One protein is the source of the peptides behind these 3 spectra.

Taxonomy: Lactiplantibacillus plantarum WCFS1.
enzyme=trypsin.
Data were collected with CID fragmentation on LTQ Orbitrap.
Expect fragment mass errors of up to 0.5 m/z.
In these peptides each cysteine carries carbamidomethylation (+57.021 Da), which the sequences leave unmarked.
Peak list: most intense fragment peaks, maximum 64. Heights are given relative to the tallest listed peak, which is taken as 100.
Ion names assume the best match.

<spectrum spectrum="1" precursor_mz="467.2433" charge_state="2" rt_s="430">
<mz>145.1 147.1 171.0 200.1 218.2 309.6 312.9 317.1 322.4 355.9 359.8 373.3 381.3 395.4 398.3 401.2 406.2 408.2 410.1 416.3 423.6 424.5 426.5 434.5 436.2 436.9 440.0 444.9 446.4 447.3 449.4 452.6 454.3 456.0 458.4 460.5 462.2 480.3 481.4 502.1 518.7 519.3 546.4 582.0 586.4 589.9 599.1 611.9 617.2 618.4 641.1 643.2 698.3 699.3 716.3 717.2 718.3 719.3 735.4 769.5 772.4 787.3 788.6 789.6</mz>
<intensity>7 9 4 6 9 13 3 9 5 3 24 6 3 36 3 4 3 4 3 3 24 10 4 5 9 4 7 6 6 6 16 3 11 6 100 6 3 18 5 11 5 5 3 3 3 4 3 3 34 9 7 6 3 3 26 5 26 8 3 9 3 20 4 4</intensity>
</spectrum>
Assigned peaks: 147.1 -> y(1) +K, 218.2 -> y(2) +A, 480.3 -> y(4) +YV, 718.3 -> y(6) +TH, 359.8 -> y(6)^2, 395.4 -> y(7)^2 +A, 423.6 -> y(8)^2 +G, 145.1 -> b(2) +SG, 454.3 -> b(5) +ATH, 716.3 -> b(7) +YV, 787.3 -> b(8) +A, 200.1 -> y(2)-18, 772.4 -> y(7)-17, 436.2 -> b(5)-18, 698.3 -> b(7)-18, 769.5 -> b(8)-18, 309.6 -> y(5)^2 or b(6)^2, 317.1 -> y(3) or b(4), 617.2 -> y(5) or b(6), 458.4 -> prec-18^2, 481.4 -> y(4)+i, 717.2 -> b(7)+i, 719.3 -> y(6)+i
Leading candidate: SGATHYVAK
Match confidence: confident, 99%

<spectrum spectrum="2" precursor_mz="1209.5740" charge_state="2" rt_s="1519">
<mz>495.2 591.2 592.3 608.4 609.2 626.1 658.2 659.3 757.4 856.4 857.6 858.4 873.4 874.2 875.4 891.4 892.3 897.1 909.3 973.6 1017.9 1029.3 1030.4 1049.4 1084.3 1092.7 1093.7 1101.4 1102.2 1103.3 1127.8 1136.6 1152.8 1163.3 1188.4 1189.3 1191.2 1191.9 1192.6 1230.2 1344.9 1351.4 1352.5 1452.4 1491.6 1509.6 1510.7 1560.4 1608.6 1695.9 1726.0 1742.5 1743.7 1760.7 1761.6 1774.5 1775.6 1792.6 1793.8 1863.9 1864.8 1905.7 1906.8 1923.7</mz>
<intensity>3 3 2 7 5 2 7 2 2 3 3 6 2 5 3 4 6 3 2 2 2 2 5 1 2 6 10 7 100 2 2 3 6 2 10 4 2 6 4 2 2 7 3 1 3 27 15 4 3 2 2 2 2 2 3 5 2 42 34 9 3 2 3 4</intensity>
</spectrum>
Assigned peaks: 495.2 -> y(4), 658.2 -> y(5) +Y, 858.4 -> y(7) +TV, 973.6 -> y(8) +D, 1030.4 -> y(9) +G, 1101.4 -> y(10) +A, 1188.4 -> y(11) +S, 1351.4 -> y(12) +Y, 1509.6 -> y(14) +GT, 1608.6 -> y(15) +V, 1792.6 -> y(17) +PS, 897.1 -> y(17)^2, 1863.9 -> y(18) +A, 1102.2 -> y(22)^2, 626.1 -> b(7), 909.3 -> b(10) +PSV, 1560.4 -> b(17), 1760.7 -> b(19) +TV, 1923.7 -> b(20) +Y, 1084.3 -> y(10)-17, 1491.6 -> y(14)-18, 891.4 -> b(10)-18, 892.3 -> b(10)-17, 1049.4 -> b(12)-18, 1742.5 -> b(19)-18, 1905.7 -> b(20)-18, 1906.8 -> b(20)-17, 659.3 -> y(5)+i, 1189.3 -> y(11)+i, 1352.5 -> y(12)+i, 1510.7 -> y(14)+i, 1793.8 -> y(17)+i, 1864.8 -> y(18)+i
Leading candidate: NTPAGNAPSVGTYSAGDTVYYNAK
Match confidence: confident, 99%

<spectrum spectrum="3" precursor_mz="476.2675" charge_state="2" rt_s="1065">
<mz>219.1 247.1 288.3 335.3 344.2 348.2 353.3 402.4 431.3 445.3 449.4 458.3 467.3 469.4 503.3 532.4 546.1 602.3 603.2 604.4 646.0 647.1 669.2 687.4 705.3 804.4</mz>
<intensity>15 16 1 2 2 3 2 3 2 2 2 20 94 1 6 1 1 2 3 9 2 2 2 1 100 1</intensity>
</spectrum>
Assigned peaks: 402.4 -> y(3) +NIR, 503.3 -> y(4) +T, 604.4 -> y(5) +T, 705.3 -> y(6) +T, 247.1 -> b(2) +FV, 348.2 -> b(3) +T, 449.4 -> b(4) +T, 344.2 -> y(6)-18^2, 431.3 -> b(4)-18, 219.1 -> a(2), 467.3 -> prec-18^2
Leading candidate: FVTTTNIR
Match confidence: confident, 99%

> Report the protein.
Cell wall hydrolase/muramidase (acm2, F9URD9).

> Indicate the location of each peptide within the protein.
NTPAGNAPSVGTYSAGDTVYYNAK (659-682), FVTTTNIR (728-735), SGATHYVAK (774-782).

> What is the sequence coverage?
41 of the 785 residues, or 5%.